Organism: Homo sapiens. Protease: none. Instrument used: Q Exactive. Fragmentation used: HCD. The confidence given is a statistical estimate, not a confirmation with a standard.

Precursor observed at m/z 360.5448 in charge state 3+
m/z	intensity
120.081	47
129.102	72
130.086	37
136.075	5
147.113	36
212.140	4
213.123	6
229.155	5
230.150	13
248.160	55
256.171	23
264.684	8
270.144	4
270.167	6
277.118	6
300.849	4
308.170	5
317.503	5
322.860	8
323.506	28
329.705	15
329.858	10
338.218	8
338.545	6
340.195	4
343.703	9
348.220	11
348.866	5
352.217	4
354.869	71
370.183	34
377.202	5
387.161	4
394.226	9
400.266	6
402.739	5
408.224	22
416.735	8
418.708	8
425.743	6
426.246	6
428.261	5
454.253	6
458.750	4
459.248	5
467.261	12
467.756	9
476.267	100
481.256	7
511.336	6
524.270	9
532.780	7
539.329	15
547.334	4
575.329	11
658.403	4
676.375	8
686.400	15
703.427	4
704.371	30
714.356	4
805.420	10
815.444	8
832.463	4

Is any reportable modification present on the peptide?
No, nothing to report.

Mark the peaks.
147.113 is y_1 +K | 248.160 is y_2 +T | 377.202 is y_3 +E | 524.270 is y_4 +F | 425.743 is y_7^2 +RGI | 476.267 is y_8^2 +T | 230.150 is b_2 +KT | 703.427 is b_6 | 352.217 is b_6^2 | 832.463 is b_7 +E | 416.735 is b_7^2 | 467.261 is b_8^2 +T | 129.102 is y_1-H2O | 130.086 is y_1-NH3 | 467.756 is y_8-NH3^2 | 212.140 is b_2-H2O | 213.123 is b_2-NH3 | 426.246 is b_4-NH3 | 539.329 is b_5-NH3 | 270.167 is b_5-NH3^2 | 686.400 is b_6-NH3 | 343.703 is b_6-NH3^2 | 815.444 is b_7-NH3 | 408.224 is b_7-NH3^2 | 458.750 is b_8-NH3^2 | 354.869 is precursor-NH3^3 | 277.118 is int. FE | 428.261 is int. TRGI | 120.081 is imm F | 459.248 is b_8-NH3^2+i

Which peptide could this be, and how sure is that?
* KTRGIFETK	0.99

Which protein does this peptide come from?
Hexokinase-1 (HK1, P19367), residues 777 to 785; the same sequence is also encoded elsewhere (other genes: 1).

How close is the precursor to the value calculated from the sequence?
The computed m/z is 360.5451; the error is therefore -0.9 ppm.